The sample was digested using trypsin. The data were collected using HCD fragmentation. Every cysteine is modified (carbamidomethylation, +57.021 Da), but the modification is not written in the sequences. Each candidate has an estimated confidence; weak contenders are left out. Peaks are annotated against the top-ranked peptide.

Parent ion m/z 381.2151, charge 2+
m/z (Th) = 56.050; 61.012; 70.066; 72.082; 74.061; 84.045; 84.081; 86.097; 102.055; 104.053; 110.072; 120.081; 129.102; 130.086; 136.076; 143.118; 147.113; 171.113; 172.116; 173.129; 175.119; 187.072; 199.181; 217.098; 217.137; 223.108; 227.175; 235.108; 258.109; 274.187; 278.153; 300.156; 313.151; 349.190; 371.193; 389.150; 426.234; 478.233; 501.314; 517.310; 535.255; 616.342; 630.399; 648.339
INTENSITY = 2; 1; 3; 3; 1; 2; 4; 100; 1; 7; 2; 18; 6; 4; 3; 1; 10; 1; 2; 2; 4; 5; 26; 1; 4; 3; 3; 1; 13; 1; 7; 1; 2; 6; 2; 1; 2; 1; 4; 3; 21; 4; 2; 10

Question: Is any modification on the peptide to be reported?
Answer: No, none to report.

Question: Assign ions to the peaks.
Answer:
ion	m/z
immonium E-H2O	84.05
immonium K-NH3	84.08
immonium L/I	86.10
immonium E	102.06
immonium M	104.05
y1-H2O	129.10
y1-NH3	130.09
internal-LG-CO	143.12
y1	147.11
internal-LG	171.11
internal-GE	187.07
a2	199.18
b2	227.18
internal-GEA	258.11
y2	278.15
internal-LGE	300.16
y3	349.19
internal-LGEA	371.19
internal-GEAM	389.15
y4	478.23
y5	535.26
y6	648.34

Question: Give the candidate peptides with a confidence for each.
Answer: LLGEAMK, probability 0.99

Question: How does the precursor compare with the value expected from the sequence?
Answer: The m/z should be 381.2149 in theory, so the error is +0.4 ppm.